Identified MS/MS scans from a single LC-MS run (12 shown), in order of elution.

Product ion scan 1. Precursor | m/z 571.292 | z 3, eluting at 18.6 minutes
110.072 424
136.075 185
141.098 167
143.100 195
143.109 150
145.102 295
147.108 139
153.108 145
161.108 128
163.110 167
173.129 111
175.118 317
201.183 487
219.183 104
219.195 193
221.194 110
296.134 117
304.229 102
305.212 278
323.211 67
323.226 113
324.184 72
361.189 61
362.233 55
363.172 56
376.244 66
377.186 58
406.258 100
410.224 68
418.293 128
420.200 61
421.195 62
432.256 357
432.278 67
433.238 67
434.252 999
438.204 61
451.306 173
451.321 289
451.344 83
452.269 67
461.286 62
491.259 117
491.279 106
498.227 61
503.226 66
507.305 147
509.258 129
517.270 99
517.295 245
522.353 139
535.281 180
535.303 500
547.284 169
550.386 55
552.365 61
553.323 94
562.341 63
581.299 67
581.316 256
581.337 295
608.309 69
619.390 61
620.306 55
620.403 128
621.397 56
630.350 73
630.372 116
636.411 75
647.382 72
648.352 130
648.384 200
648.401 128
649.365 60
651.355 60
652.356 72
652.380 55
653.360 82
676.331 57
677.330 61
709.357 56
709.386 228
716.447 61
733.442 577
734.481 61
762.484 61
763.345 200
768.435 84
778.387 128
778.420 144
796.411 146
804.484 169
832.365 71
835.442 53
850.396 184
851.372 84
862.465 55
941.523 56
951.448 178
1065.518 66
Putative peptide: [iTRAQ8plex]-ETILTSSEDGSLR (prob. 0.99)
What each peak is: {"175.118": "y1 +R", "432.256": "y4 +GSL", "547.284": "y5 +D", "676.331": "y6 +E", "763.345": "y7 +S", "850.396": "y8 +S", "951.448": "y9 +T", "434.252": "b1 +[iTRAQ8plex]-E", "535.303": "b2 +T", "648.384": "b3 +I", "832.365": "y8-18", "517.295": "b2-18", "630.372": "b3-18", "406.258": "a1", "507.305": "a2", "620.403": "a3", "305.212": "intact tag"}
Looks chimeric with: [iTRAQ8plex]-EFAGSFVNVSHAPNAK[iTRAQ8plex] (4+), giving y1 451.321, y2 522.353, b3 652.356, b4 709.386, b5 796.411, y5 804.484

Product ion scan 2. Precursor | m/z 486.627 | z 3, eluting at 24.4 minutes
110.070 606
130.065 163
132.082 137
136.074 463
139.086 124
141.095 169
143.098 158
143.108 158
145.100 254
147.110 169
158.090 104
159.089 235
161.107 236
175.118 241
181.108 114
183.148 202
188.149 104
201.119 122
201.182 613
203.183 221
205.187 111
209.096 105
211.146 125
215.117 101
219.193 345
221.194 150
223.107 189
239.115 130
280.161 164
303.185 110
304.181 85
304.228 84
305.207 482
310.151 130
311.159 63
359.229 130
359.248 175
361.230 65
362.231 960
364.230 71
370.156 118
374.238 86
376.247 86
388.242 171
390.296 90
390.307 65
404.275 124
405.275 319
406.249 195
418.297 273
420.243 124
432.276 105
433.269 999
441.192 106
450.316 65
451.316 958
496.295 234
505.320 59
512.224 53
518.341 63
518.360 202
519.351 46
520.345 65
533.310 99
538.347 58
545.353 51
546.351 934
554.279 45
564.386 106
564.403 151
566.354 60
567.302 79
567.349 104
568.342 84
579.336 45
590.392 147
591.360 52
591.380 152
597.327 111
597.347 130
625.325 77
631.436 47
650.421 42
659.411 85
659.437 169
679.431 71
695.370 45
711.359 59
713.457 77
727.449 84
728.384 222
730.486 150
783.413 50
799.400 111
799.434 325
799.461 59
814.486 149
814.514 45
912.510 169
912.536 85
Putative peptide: [iTRAQ8plex]-GAILAMTHALR (prob. 0.99)
What each peak is: {"175.118": "y1 +R", "496.295": "y4 +HAL", "597.347": "y5 +T", "728.384": "y6 +M", "799.434": "y7 +A", "912.510": "y8 +L", "362.231": "b1 +[iTRAQ8plex]-G", "433.269": "b2 +A", "546.351": "b3 +I", "659.437": "b4 +L", "730.486": "b5 +A", "158.090": "y1-17", "579.336": "y5-18", "711.359": "y6-17", "405.275": "a2", "518.360": "a3", "310.151": "internal THA", "370.156": "internal MTH", "441.192": "internal AMTH", "110.070": "H immonium"}

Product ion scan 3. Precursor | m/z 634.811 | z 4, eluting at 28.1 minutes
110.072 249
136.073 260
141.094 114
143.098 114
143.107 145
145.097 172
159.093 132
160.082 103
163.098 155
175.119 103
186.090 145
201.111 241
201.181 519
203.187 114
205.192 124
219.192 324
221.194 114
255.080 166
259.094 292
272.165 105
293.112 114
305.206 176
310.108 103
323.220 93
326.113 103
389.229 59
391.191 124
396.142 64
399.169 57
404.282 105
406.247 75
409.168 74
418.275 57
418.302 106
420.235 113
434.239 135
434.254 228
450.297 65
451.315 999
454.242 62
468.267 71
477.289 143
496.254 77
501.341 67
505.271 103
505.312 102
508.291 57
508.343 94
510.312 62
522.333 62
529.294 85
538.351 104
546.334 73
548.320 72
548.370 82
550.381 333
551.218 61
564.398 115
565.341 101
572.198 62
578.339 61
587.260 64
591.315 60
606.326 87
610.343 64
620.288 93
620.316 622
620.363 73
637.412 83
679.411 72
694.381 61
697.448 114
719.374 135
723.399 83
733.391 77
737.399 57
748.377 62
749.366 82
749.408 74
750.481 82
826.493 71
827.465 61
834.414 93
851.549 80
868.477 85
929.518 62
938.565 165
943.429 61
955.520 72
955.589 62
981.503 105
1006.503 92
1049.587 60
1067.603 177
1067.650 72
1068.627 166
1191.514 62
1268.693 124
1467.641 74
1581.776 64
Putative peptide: [iTRAQ8plex]-EADVDGDGQINYEEFVK[iTRAQ8plex] (prob. 0.99)
What each peak is: {"451.315": "y1 +K[iTRAQ8plex]", "550.381": "y2 +V", "697.448": "y3 +F", "826.493": "y4 +E", "955.520": "y5 +E", "737.399": "y9^2+", "434.254": "b1 +[iTRAQ8plex]-E", "620.316": "b3 +AD", "719.374": "b4 +V", "834.414": "b5 +D", "1191.514": "b9", "477.289": "a2", "136.073": "Y immonium"}

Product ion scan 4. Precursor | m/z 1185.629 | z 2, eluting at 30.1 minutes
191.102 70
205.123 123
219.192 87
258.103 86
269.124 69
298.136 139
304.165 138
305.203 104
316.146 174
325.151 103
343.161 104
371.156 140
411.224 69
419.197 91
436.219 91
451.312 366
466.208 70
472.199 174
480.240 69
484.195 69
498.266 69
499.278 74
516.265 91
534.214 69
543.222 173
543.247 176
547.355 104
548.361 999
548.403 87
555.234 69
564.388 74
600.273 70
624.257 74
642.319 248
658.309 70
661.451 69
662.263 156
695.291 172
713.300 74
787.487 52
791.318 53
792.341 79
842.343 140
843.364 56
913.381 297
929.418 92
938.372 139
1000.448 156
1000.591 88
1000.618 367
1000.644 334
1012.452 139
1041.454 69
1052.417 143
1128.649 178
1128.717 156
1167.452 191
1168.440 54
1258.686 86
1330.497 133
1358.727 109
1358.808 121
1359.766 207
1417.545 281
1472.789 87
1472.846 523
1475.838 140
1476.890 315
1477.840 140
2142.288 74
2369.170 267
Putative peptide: [Acetyl]-AEQPSSAEAVTEGAPELLPK[iTRAQ8plex] (prob. 0.99)
What each peak is: {"451.312": "y1 +K[iTRAQ8plex]", "548.361": "y2 +P", "661.451": "y3 +L", "1000.644": "y6 +PEL", "1358.808": "y10", "371.156": "b3 +[Acetyl]-AEQ", "555.234": "b5 +PS", "713.300": "b7 +SA", "842.343": "b8 +E", "913.381": "b9 +A", "1012.452": "b10 +V", "624.257": "b6-18", "695.291": "b7-18", "343.161": "a3", "298.136": "internal APE", "472.199": "internal PSSAE"}

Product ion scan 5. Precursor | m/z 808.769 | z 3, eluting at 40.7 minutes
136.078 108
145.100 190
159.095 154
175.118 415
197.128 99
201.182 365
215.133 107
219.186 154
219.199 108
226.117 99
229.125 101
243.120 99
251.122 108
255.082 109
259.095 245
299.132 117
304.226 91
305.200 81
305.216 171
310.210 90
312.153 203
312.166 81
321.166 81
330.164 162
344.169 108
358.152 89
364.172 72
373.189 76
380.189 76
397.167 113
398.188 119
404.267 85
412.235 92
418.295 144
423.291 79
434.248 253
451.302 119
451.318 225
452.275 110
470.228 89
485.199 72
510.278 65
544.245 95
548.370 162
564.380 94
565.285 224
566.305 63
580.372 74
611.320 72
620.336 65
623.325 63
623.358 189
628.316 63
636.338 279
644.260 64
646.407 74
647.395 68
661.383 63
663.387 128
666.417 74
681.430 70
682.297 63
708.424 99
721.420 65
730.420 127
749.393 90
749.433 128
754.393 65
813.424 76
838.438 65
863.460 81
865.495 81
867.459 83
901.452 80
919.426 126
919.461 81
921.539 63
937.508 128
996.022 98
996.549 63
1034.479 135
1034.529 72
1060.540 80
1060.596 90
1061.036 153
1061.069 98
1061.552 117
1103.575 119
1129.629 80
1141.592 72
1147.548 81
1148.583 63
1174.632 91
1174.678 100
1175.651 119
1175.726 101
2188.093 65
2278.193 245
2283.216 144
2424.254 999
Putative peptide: [iTRAQ8plex]-EMAISEERPVLIEALTYR (prob. 0.90)
What each peak is: {"175.118": "y1 +R", "623.358": "y5", "865.495": "y7 +IE", "1174.678": "y10 +PVL", "730.420": "y12^2+ +ER", "996.022": "y17^2+", "434.248": "b1 +[iTRAQ8plex]-E", "565.285": "b2 +M", "636.338": "b3 +A", "1060.596": "y9-17", "721.420": "y12-18^2+", "136.078": "Y immonium"}

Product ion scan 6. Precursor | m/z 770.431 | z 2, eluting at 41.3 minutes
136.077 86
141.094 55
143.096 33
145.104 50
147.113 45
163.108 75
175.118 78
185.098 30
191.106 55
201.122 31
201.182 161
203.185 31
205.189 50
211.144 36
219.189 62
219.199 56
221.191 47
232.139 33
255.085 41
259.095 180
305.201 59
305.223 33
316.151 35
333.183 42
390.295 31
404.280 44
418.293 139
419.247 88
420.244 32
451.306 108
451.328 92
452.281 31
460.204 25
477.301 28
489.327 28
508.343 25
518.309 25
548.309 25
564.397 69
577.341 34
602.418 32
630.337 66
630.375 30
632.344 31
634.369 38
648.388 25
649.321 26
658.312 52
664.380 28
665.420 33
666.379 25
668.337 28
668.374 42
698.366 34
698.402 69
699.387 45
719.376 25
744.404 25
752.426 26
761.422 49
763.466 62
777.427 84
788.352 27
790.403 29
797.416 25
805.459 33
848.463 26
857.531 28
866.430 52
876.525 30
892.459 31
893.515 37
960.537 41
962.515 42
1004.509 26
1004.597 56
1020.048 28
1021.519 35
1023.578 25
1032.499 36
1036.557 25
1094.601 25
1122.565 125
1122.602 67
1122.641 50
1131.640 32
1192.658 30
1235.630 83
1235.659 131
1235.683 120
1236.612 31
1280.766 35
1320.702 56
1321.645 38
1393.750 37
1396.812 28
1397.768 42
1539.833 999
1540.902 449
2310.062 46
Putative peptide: [iTRAQ8plex]-LTEEVFAITGR (prob. 0.90)
What each peak is: {"175.118": "y1 +R", "232.139": "y2 +G", "333.183": "y3 +T", "664.380": "y6 +FAI", "1021.519": "y9 +EEV", "1122.565": "y10 +T", "418.293": "b1 +[iTRAQ8plex]-L", "648.388": "b3 +TE", "777.427": "b4 +E", "1023.578": "b6 +VF", "1094.601": "b7 +A", "1004.509": "y9-17", "630.375": "b3-18", "390.295": "a1", "761.422": "p-18^2+"}

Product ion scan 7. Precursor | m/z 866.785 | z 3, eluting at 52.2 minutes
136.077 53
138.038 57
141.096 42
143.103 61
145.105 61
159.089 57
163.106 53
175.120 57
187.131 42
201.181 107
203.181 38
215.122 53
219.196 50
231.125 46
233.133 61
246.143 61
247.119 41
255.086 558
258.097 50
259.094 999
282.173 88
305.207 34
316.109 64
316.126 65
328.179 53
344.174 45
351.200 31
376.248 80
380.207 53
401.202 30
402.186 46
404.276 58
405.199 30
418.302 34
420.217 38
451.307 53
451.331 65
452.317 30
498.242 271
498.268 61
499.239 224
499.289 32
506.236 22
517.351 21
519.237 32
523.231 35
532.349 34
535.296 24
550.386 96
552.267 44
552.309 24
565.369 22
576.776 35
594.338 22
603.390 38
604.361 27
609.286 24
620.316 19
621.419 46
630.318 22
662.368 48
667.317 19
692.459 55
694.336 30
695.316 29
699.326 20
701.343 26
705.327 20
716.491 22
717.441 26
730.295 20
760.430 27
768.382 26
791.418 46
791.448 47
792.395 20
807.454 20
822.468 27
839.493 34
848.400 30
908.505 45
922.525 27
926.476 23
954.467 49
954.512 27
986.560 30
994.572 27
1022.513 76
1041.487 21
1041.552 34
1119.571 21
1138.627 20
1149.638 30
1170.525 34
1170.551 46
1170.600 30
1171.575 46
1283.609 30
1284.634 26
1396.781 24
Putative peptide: [iTRAQ8plex]-ATGQEYSELLSEFM[Oxidation]AAVK[iTRAQ8plex] (prob. 0.90)
What each peak is: {"550.386": "y2 +VK[iTRAQ8plex]", "621.419": "y3 +A", "692.459": "y4 +A", "839.493": "y5 +M[Oxidation]", "986.560": "y6 +F", "376.248": "b1 +[iTRAQ8plex]-A", "662.368": "b4 +TGQ", "791.418": "b5 +E", "954.467": "b6 +Y", "1170.551": "b8 +SE", "822.468": "y5-17", "136.077": "Y immonium"}

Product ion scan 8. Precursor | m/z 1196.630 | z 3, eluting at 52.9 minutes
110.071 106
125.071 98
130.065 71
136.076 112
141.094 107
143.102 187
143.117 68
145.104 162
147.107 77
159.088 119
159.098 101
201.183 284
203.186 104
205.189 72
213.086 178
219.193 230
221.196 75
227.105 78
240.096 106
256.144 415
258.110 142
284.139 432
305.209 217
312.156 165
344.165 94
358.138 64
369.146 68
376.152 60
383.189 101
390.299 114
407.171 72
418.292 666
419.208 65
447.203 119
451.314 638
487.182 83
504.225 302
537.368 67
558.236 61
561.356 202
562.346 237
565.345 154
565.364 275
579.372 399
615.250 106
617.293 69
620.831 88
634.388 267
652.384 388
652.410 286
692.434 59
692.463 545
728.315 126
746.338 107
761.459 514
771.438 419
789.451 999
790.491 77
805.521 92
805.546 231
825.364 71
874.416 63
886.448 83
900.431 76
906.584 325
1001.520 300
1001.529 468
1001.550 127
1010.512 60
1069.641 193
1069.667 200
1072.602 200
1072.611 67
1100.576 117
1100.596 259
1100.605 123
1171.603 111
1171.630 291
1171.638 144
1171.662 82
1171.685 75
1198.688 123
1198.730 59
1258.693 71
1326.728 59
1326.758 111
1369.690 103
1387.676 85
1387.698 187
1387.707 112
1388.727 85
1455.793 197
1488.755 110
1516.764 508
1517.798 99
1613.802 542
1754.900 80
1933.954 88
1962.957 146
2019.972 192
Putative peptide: [iTRAQ8plex]-IFSHPDVASEEPWYGIEQEYTLLQK[iTRAQ8plex] (prob. 0.99)
What each peak is: {"451.314": "y1 +K[iTRAQ8plex]", "579.372": "y2 +Q", "692.463": "y3 +L", "805.546": "y4 +L", "906.584": "y5 +T", "1069.667": "y6 +Y", "1198.688": "y7 +E", "1326.758": "y8 +Q", "1455.793": "y9 +E", "418.292": "b1 +[iTRAQ8plex]-I", "565.364": "b2 +F", "652.410": "b3 +S", "789.451": "b4 +H", "1001.529": "b6 +PD", "1100.605": "b7 +V", "1171.638": "b8 +A", "1258.693": "b9 +S", "1387.707": "b10 +E", "1516.764": "b11 +E", "1613.802": "b12 +P", "900.431": "b13^2+ +W", "1962.957": "b14 +Y", "2019.972": "b15 +G", "562.346": "y2-17", "634.388": "b3-18", "771.438": "b4-18", "620.831": "b9-18^2+", "1369.690": "b10-18", "390.299": "a1", "537.368": "a2", "761.459": "a4", "1072.602": "a7", "1488.755": "a11", "213.086": "internal PD", "240.096": "internal EQ-18", "256.144": "internal PW-28", "258.110": "internal EQ", "284.139": "internal PW", "312.156": "internal PDV", "383.189": "internal PDVA", "407.171": "internal WYG", "447.203": "internal PWY", "504.225": "internal PWYG", "110.071": "H immonium", "136.076": "Y immonium", "305.209": "intact tag"}

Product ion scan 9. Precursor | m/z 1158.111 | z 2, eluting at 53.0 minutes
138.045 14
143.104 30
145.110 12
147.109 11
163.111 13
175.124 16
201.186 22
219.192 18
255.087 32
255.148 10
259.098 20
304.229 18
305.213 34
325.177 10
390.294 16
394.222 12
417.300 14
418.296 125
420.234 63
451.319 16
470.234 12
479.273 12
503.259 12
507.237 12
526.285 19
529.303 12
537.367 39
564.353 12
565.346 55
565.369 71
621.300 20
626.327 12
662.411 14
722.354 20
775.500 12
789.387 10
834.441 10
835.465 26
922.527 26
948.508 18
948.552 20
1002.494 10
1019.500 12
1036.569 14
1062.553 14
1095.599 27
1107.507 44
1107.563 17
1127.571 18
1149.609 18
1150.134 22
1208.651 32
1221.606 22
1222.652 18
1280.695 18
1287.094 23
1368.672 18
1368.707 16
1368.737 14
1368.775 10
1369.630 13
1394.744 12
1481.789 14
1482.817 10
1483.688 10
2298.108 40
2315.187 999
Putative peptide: [iTRAQ8plex]-LFPLGNFDGAMITMGSSPR (prob. 0.90)
What each peak is: {"503.259": "y5", "1107.507": "y11", "1369.630": "y13 +FD", "1483.688": "y14 +N", "418.296": "b1 +[iTRAQ8plex]-L", "565.369": "b2 +F", "662.411": "b3 +P", "775.500": "b4 +L", "1208.651": "b8", "255.148": "y2-17", "390.294": "a1", "537.367": "a2", "2315.187": "p", "305.213": "intact tag"}

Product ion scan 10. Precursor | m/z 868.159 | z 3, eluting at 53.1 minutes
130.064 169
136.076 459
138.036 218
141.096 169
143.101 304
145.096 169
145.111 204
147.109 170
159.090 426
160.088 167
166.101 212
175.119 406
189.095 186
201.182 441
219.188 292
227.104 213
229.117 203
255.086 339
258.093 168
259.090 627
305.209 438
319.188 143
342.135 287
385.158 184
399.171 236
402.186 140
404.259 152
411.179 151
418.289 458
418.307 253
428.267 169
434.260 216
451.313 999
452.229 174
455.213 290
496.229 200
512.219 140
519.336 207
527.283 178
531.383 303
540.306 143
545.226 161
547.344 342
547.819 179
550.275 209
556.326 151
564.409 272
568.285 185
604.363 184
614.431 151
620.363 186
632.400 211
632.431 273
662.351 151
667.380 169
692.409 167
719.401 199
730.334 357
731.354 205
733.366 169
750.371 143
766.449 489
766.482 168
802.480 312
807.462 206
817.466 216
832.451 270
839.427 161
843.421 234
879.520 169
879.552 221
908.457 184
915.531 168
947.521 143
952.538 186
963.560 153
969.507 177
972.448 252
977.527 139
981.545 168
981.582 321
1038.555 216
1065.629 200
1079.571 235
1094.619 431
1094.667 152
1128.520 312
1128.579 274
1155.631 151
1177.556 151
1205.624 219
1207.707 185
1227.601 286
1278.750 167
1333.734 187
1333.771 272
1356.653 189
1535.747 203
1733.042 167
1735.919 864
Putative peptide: [iTRAQ8plex]-ELFSSILLAGGTASMQQLK[iTRAQ8plex] (prob. 0.90)
What each peak is: {"451.313": "y1 +K[iTRAQ8plex]", "564.409": "y2 +L", "434.260": "b1 +[iTRAQ8plex]-E", "547.344": "b2 +L", "981.545": "b6", "1094.619": "b7 +L", "1207.707": "b8 +L", "1278.750": "b9 +A", "963.560": "b6-18", "519.336": "a2", "305.209": "intact tag"}

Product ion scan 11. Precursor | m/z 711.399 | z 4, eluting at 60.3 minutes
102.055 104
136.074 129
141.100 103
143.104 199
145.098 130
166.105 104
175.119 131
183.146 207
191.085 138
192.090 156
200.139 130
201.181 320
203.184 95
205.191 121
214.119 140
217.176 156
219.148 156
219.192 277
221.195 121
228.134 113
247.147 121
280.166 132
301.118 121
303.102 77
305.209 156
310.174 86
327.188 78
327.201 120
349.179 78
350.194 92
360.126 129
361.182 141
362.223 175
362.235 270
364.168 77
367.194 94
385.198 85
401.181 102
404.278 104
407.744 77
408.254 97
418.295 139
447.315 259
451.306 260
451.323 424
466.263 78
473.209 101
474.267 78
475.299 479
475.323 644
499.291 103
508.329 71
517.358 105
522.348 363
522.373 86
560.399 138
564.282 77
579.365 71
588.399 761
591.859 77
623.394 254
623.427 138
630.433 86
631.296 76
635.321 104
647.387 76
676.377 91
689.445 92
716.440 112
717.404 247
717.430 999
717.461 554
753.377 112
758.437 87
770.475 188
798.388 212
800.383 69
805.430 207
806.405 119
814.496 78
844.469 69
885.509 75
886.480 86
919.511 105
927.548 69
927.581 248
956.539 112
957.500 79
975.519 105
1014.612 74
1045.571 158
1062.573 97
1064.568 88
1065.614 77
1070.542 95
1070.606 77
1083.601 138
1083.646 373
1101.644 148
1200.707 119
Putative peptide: [iTRAQ8plex]-GLIEPISSVFVNLVNADFTAK[iTRAQ8plex] (prob. 0.99)
What each peak is: {"451.323": "y1 +K[iTRAQ8plex]", "522.348": "y2 +A", "623.394": "y3 +T", "770.475": "y4 +F", "885.509": "y5 +D", "956.539": "y6 +A", "362.235": "b1 +[iTRAQ8plex]-G", "475.323": "b2 +L", "588.399": "b3 +I", "717.430": "b4 +E", "814.496": "b5 +P", "927.581": "b6 +I", "1014.612": "b7 +S", "1101.644": "b8 +S", "1200.707": "b9 +V", "1083.646": "b8-18", "447.315": "a2", "560.399": "a3", "689.445": "a4", "327.201": "internal VNL", "474.267": "internal FVNL", "102.055": "E immonium"}

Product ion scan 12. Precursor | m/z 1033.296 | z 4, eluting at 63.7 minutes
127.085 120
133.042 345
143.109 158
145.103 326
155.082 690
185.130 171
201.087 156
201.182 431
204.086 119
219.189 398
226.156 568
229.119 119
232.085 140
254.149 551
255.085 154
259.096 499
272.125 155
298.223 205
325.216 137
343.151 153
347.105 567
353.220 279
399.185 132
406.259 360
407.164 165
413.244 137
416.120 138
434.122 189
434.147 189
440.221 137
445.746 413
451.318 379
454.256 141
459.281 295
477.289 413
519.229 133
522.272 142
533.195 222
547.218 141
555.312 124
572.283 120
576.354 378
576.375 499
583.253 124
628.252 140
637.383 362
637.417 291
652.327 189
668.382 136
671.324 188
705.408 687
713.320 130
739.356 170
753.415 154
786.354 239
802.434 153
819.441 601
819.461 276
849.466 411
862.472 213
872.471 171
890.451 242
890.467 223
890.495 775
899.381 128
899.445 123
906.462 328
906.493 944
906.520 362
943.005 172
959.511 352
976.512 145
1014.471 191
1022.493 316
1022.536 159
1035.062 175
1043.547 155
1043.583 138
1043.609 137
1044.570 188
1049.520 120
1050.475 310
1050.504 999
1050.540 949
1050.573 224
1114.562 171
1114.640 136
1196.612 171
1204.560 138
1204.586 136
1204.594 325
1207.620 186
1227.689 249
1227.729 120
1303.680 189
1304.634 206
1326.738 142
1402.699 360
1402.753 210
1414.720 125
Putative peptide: [iTRAQ8plex]-TAVENAC[Carbamidomethyl]PGVVSC[Carbamidomethyl]ADILALAAEISSVLAHGPDWK[iTRAQ8plex] (prob. 0.99)
What each peak is: {"451.318": "y1 +K[iTRAQ8plex]", "849.466": "y4 +PDW", "906.493": "y5 +G", "1043.547": "y6 +H", "522.272": "y6^2+", "1227.689": "y8 +LA", "1326.738": "y9 +V", "943.005": "y15^2+", "1035.062": "y17^2+ +AL", "406.259": "b1 +[iTRAQ8plex]-T", "477.289": "b2 +A", "576.375": "b3 +V", "705.408": "b4 +E", "819.461": "b5 +N", "890.495": "b6 +A", "1050.504": "b7 +C[Carbamidomethyl]", "1204.594": "b9 +PG", "1303.680": "b10 +V", "1402.753": "b11 +V", "459.281": "b2-18", "802.434": "b5-17", "872.471": "b6-18", "254.149": "internal PGV", "272.125": "internal AAE", "353.220": "internal PGVV", "407.164": "internal HGPD", "133.042": "C(cam) immonium"}

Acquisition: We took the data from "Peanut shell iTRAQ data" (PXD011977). Source organism: Arachis hypogaea. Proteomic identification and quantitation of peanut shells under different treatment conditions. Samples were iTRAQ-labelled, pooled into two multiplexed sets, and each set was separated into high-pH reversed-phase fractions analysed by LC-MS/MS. The sample: run type: fraction series; material: shell; extract: high-pH reversed-phase peptide fraction; itraq channels: mixed treatment conditions. Proteins were subjected to digestion with trypsin. Instrument: TripleTOF 5600.